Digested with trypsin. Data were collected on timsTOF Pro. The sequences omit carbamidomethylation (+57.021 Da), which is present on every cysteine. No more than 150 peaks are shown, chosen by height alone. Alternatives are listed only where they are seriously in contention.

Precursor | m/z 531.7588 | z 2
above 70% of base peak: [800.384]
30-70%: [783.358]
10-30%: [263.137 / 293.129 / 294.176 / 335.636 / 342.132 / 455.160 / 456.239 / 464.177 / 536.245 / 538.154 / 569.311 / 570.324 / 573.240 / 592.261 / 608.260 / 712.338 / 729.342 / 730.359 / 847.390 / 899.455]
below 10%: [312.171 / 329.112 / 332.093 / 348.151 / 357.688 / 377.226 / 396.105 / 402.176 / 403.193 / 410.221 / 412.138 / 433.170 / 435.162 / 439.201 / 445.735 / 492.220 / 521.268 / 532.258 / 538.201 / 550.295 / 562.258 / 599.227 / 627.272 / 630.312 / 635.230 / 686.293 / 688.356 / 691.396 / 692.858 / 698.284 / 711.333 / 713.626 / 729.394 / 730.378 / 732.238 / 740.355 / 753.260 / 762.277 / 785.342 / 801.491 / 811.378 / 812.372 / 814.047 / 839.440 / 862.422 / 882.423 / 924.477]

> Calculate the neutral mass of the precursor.
(m/z − 1.00728) × 2 = 1061.503 Da.

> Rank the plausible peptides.
1. YVACLGSHR 99%

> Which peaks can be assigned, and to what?
263.137 -> b2, 439.201 -> y4-17, 456.239 -> y4, 569.311 -> y5, 711.333 -> y6-18, 729.342 -> y6, 783.358 -> y7-17, 800.384 -> y7, 882.423 -> y8-17, 899.455 -> y8

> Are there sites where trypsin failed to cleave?
Missed sites: 0.

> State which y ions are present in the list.
y4, y5, y6, y7 and y8.

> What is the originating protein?
Ras GTPase-activating protein 3 (EOD39_10362, A0A662YUA3, Acipenser ruthenus), residues 1259 to 1267 (other genes whose proteins hold it: 2).